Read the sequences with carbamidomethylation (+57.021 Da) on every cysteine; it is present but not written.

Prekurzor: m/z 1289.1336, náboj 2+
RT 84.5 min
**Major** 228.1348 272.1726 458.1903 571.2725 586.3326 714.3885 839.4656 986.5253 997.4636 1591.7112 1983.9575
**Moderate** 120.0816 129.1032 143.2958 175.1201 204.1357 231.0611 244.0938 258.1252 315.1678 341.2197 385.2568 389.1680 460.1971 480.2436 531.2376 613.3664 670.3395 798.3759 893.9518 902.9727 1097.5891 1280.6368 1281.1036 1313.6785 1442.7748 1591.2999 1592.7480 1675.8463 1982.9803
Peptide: AWMAAQDQPHENLVFPEEVLPR - 0.90
Chemical formula: C116H173N31O34S
Calculated mass: 2576.2482 Da
Matched intensity: 37%
Bonds covered: 10 of 21
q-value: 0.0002
Organism: Marchantia polymorpha
Precursor neutral mass: 2576.253 Da
Assignments: 120.0816 immonium F; 175.1201 y1; 258.1252 b2; 272.1726 y2; 385.2568 y3; 389.1680 b3; 460.1971 b4; 531.2376 b5; 613.3664 y5; 839.4656 y7; 893.9518 y15-NH3²⁺; 986.5253 y8; 1280.6368 parent-NH3²⁺; 1591.7112 b14

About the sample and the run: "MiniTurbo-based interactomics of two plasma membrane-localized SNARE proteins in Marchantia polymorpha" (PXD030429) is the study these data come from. Organism: Marchantia polymorpha. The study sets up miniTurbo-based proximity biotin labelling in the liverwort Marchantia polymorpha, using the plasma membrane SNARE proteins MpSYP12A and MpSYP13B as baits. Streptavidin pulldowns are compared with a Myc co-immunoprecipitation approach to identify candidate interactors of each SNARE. Streptavidin or Myc-Trap pulldown, on-bead trypsin digestion, stage-tip desalting; nanoLC C18 (EASY-nLC) coupled to Q Exactive (Plus), DDA Top10/Top15 HCD. Protein digestion was performed with trypsin. Fragment spectra were generated by HCD and measured on Q Exactive.